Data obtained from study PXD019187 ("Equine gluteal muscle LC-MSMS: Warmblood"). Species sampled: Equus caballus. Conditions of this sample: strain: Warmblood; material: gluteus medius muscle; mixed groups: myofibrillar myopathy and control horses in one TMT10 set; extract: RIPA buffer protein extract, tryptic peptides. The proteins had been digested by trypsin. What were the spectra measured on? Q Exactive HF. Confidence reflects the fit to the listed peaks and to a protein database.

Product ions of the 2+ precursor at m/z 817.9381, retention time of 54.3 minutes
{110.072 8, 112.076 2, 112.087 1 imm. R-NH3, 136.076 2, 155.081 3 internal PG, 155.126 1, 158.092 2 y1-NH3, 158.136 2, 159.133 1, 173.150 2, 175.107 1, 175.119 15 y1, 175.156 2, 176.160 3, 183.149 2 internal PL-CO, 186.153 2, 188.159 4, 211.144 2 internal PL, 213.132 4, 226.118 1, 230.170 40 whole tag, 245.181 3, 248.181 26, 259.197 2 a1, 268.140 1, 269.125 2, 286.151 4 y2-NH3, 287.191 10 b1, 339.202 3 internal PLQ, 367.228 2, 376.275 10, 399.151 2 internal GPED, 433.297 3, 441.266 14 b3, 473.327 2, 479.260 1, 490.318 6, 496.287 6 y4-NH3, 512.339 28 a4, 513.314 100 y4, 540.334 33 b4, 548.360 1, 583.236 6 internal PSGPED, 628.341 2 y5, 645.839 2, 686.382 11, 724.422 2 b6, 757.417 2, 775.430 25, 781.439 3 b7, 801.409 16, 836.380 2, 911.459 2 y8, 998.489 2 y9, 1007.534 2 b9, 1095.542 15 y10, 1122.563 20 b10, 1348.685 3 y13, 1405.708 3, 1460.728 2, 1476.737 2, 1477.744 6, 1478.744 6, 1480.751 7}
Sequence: [+229.1629]-GPGVPSGPEDPLQR [99%]
Molecular formula: C68[13C]4H116N19[15N]O23
Calculated mass: 1633.8627 Da
Bonds covered: 9 of 13
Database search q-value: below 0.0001
Organism: Equus caballus
Precursor neutral mass: 1633.862 Da